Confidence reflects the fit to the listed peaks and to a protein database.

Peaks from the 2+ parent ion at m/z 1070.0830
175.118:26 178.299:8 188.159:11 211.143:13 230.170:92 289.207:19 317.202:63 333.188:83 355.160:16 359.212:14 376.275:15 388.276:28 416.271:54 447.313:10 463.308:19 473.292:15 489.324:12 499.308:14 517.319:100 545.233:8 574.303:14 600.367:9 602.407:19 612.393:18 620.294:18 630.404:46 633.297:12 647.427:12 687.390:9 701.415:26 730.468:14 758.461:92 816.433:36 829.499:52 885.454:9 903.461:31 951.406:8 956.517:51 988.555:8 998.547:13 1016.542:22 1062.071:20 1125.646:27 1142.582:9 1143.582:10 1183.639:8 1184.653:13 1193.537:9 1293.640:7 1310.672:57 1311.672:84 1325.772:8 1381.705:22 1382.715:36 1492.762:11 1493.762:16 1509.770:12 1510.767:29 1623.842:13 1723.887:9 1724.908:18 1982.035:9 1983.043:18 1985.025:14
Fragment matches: 517.319 -> b3, 230.170 -> cleaved tag, 758.461 -> b5, 1311.672 -> y13 isotope, 333.188 -> y3, 317.202 -> b1, 1310.672 -> y13, 416.271 -> b2, 829.499 -> b6, 956.517 -> y9, 630.404 -> b4, 1382.715 -> y14 isotope, 388.276 -> a2, 175.118 -> y1, 1381.705 -> y14, 602.407 -> a4, 289.207 -> a1, 612.393 -> b4-H2O, 355.160 -> int. PAGE, 499.308 -> b3-H2O, 730.468 -> a5, 211.143 -> int. PL, 489.324 -> a3, 1509.770 -> y15, 633.297 -> y6, 1143.582 -> y11 isotope, 1142.582 -> y11, 1723.887 -> y17, 545.233 -> y5-NH3, 1293.640 -> y13-NH3
Candidate: [+229.1629]-SVTIQAPAGEPLLANDSAR
Confidence: confident
Modified residues: a TMT 6/10/11-plex tag on the N-terminus
Error: -0.9 ppm
Matched intensity: 67%
Bond coverage: 11 of 18
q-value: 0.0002
Protein match: Vang-like protein 1 (Vangl1, Q80Z96)
Position in protein: 45-63
Observed mass: 2138.151 Da

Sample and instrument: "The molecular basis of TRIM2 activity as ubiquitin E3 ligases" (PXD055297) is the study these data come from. The study covers Homo sapiens and Mus musculus. Conditions of this sample: method: TMT isobaric labelling, high pH reversed-phase fractionation, nanoLC-MS/MS DDA; fraction: fraction 10. Digested with trypsin. Fragmentation mode: HCD.